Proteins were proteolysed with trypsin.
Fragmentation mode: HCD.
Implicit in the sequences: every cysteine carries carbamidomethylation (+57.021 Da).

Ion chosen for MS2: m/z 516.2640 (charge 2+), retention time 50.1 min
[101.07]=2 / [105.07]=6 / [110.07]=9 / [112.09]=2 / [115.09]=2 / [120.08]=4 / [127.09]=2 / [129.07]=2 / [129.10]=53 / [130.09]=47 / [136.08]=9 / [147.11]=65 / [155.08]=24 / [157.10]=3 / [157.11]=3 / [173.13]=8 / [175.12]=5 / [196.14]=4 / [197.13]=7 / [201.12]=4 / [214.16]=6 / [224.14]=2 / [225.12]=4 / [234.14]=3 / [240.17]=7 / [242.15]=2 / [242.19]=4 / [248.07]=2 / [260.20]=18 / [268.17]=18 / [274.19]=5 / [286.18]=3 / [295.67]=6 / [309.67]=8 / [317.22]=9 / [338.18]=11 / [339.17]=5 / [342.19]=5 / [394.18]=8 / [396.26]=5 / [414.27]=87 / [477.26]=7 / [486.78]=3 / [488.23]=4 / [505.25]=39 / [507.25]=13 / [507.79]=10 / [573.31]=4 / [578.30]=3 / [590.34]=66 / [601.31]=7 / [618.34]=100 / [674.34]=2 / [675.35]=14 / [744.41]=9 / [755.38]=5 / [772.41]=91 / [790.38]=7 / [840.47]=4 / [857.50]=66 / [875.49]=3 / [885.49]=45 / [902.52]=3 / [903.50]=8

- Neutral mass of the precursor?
  Result 1030.513 Da; calc: (m/z − 1.00728) × 2.

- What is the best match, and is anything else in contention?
    QLDPALCSK - 99%

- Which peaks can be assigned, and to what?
  101.07 [a1], 129.10 [y1-H2O], 130.09 [y1-NH3], 147.11 [y1], 214.16 [a2], 224.14 [b2-H2O], 225.12 [b2-NH3], 234.14 [y2], 242.15 [b2], 338.18 [y6 2+], 339.17 [b3-H2O], 394.18 [y3], 578.30 [y5], 675.35 [y6], 790.38 [y7]

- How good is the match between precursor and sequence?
  Computed m/z 516.2631, giving +1.7 ppm error.

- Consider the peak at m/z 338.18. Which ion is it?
  The peak at m/z 338.18 is assigned to y6 2+, which represents the last 6 residues (PALCSK), charge 2+.